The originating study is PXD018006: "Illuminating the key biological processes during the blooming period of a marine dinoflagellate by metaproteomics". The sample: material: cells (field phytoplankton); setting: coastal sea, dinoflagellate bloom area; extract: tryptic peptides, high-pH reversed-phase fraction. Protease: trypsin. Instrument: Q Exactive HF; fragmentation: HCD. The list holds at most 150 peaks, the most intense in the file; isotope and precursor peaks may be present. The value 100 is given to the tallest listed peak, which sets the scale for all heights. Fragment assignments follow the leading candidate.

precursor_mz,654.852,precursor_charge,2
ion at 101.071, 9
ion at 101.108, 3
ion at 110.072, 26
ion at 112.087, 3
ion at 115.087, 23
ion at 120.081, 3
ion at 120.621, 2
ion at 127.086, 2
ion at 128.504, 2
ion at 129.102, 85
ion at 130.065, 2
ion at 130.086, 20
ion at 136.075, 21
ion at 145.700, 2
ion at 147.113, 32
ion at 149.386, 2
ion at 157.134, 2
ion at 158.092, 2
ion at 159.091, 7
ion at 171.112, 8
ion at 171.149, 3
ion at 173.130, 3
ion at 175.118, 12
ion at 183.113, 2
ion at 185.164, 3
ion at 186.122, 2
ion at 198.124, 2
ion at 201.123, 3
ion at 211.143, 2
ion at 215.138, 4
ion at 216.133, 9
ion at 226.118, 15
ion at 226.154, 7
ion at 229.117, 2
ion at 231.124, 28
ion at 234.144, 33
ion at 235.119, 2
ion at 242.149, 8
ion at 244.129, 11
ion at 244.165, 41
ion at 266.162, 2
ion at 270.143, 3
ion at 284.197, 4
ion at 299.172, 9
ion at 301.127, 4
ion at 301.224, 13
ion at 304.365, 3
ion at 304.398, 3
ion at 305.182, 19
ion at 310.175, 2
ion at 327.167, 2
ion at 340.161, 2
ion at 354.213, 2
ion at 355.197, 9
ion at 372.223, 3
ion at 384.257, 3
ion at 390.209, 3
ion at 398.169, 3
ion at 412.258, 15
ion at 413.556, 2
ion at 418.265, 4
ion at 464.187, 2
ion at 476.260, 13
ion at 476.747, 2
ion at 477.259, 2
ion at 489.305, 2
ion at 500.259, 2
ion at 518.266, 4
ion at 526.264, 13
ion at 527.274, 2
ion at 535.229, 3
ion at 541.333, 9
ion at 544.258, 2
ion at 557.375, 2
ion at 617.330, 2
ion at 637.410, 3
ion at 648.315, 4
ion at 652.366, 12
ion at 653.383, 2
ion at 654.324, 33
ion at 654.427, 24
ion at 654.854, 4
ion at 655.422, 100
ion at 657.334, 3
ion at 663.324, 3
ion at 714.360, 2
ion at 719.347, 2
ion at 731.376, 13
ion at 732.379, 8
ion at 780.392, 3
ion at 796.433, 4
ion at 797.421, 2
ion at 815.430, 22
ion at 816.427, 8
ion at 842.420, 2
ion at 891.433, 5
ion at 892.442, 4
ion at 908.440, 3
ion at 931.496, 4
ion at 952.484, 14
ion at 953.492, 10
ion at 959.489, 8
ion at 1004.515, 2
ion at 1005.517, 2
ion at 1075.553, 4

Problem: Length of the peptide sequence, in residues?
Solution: 11 amino acid residues.

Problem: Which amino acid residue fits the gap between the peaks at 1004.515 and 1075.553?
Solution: The gap amounts to 71.038; the matching residue is alanine (A) at residue mass 71.037.

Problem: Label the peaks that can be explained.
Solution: 147.113 y(1) +K, 234.144 y(2) +S, 305.182 y(3) +A, 418.265 y(4) +I, 489.305 y(5) +A, 652.366 y(6) +Y, 815.430 y(7) +Y, 952.484 y(8) +H, 476.747 y(8)++, 229.117 b(2) +ID, 657.334 b(5) +KHY, 891.433 b(7) +YA, 1004.515 b(8) +I, 1075.553 b(9) +A, 129.102 y(1)-H2O, 130.086 y(1)-NH3, 216.133 y(2)-H2O, 797.421 y(7)-H2O, 476.260 b(4)-H2O, 201.123 a(2), 654.854 p++, 398.169 int YYA, 535.229 int HYYA, 101.108 immonium K, 110.072 immonium H, 136.075 immonium Y, 477.259 b(4)-H2O isotope, 816.427 y(7) isotope, 892.442 b(7) isotope, 953.492 y(8) isotope, 1005.517 b(8) isotope

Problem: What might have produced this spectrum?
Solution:
- IDKHYYAIASK	0.99

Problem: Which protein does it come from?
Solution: Nucleoside-diphosphate kinase (PCOR1329_LOCUS18876, A0ABN9RCM9, Prorocentrum cordatum), residues 51 to 61; the same sequence is also encoded elsewhere (other genes: 1).